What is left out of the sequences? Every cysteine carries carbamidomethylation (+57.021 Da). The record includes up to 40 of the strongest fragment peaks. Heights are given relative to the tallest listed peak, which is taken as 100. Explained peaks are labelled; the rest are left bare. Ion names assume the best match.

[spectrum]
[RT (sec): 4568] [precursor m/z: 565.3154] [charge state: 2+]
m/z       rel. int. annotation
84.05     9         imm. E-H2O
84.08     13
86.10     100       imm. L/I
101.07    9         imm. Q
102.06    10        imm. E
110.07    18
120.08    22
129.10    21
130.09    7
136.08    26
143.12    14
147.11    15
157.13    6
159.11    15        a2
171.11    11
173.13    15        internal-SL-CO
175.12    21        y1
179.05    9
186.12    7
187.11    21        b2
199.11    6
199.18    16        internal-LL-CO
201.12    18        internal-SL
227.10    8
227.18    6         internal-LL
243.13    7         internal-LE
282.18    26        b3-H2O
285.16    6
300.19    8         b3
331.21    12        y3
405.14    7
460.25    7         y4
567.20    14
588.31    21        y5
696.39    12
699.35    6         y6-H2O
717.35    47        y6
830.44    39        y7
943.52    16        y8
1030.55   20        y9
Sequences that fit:
1) VSLLEQEGVR, probability 0.99
Calculated monoisotopic mass: 1128.6139 Da | Share of listed intensity explained: 67% | Cleavages seen: 8 of 9 | Order not fixed by the main ion series: G8-V9

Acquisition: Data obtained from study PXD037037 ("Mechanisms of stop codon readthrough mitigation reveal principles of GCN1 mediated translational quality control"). Species listed for the study: Caenorhabditis elegans and Homo sapiens. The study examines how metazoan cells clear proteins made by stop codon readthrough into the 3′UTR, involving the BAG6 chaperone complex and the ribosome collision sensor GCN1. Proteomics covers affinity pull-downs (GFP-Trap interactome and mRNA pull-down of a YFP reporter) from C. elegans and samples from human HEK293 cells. Protease for the digest: trypsin. The instrument was Q Exactive HF, and the fragmentation method was HCD.